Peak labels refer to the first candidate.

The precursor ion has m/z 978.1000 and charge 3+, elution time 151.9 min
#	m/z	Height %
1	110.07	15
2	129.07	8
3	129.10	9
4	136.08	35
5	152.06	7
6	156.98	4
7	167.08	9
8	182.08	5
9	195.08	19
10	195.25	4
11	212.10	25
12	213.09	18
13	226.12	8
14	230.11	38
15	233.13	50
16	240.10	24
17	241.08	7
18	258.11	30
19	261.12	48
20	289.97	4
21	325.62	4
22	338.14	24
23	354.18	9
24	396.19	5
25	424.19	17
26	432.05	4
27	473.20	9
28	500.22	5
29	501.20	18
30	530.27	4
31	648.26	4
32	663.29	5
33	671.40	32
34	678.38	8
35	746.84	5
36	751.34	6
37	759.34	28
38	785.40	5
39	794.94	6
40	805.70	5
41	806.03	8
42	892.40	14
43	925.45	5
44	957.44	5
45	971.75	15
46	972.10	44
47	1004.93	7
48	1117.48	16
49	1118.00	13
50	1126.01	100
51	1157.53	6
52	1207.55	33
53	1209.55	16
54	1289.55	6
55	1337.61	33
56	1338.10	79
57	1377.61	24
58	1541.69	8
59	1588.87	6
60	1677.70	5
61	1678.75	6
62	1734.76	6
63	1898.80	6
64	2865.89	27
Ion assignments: H immonium 110.07, Y immonium 136.08, y1 182.08, int(PQ) 226.12, a2 230.11, int(PY-CO) 233.13, b2-H2O 240.10, b2-NH3 241.08, b2 258.11, int(PY) 261.12, b3-NH3 338.14, int(PQQ) 354.18, int(PYY) 424.19, b4-H2O 500.22, b4-NH3 501.20, b5-H2O 663.29, y6 759.34, parent-H2O(3+) 971.75, parent-NH3(3+) 972.10, y16-NH3(2+) 1004.93, y18-NH3(2+) 1117.48, y18(2+) 1126.01, y9 1157.53, y19(2+) 1207.55, y21(2+) 1337.61, y11 1377.61, y14 1734.76
Best hit: QEPYYPQQYGHYGYNQRPPYGYY with an M+1 precursor
How sure: 0.90
Modifications: none
Explained intensity: 62%
Backbone bonds with an ion: 8 of 22

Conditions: In terms of species, the sample is from Homo sapiens. Conditions of this sample: material: cells; extract: HLA class I bound peptides (immunoprecipitation); fraction: SCX fraction 3. Ion dissociation was performed by HCD.